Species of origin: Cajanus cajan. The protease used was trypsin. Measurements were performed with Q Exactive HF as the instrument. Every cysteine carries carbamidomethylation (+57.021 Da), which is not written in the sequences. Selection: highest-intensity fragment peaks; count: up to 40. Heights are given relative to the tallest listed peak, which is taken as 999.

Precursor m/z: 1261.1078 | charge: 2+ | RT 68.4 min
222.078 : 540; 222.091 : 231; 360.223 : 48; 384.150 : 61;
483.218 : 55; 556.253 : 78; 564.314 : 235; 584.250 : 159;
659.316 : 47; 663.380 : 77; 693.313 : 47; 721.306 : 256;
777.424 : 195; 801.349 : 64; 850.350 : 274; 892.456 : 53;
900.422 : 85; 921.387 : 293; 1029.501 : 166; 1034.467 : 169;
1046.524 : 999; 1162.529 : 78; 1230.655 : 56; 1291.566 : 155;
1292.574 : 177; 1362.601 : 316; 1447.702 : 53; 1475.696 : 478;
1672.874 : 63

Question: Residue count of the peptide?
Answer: It has 23 residues.

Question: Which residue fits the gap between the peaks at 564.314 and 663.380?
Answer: It works out to 99.066, which fits valine (V) (residue mass 99.068).

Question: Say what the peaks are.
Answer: 1046.524: y10, 1475.696: b13, 1362.601: b12, 921.387: b8, 850.350: b7, 721.306: b6, 564.314: y5, 777.424: y7, 1292.574: b11 iso1, 1034.467: b9, 1029.501: y10-NH3, 584.250: b5, 1291.566: b11, 1162.529: b10, 556.253: a5, 663.380: y6, 384.150: internal-PGDN, 1230.655: y12, 483.218: internal-PGDNV, 1447.702: a13, 892.456: y8, 360.223: y3, 693.313: a6

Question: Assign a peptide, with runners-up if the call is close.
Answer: SVEMHHEALQEALPGDNVGFNVK
P(correct): 99%
Lower-ranked matches: -

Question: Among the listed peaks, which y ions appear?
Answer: y3, y5, y6, y7, y8, y10 and y12.

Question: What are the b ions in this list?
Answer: b5, b6, b7, b8, b9, b10, b11, b12 and b13.